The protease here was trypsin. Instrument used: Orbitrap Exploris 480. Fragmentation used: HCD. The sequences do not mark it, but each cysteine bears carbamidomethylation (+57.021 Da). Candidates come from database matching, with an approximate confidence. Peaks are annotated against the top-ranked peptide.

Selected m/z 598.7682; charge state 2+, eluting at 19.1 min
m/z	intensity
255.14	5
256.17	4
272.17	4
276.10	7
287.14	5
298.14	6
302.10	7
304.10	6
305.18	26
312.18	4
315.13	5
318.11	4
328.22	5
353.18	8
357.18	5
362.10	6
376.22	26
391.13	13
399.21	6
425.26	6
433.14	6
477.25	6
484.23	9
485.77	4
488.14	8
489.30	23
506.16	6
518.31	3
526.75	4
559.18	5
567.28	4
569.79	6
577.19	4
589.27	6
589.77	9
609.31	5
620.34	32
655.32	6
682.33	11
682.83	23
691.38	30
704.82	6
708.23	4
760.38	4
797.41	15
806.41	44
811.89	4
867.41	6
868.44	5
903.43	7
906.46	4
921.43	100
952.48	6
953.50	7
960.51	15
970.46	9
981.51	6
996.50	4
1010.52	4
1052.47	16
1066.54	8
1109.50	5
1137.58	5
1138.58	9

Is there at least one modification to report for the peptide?
No modification to report.

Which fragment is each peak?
[(276.10, "b3"), (302.10, "int. DDA"), (304.10, "int. GMD"), (305.18, "y3"), (318.11, "int. DAM"), (362.10, "int. MDD"), (376.22, "y4"), (391.13, "b4"), (433.14, "int. MDDA"), (488.14, "b5-H2O"), (489.30, "y5"), (506.16, "b5"), (526.75, "y10++"), (559.18, "b6-H2O"), (577.19, "b6"), (620.34, "y6"), (691.38, "y7"), (708.23, "b7"), (806.41, "y8"), (903.43, "y9-H2O"), (921.43, "y9"), (1052.47, "y10"), (1109.50, "y11")]

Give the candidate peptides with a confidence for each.
1) SGMDDAMLASAK (99%)

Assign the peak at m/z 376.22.
m/z 376.22 is y4: the last 4 residues (ASAK), charge 1+.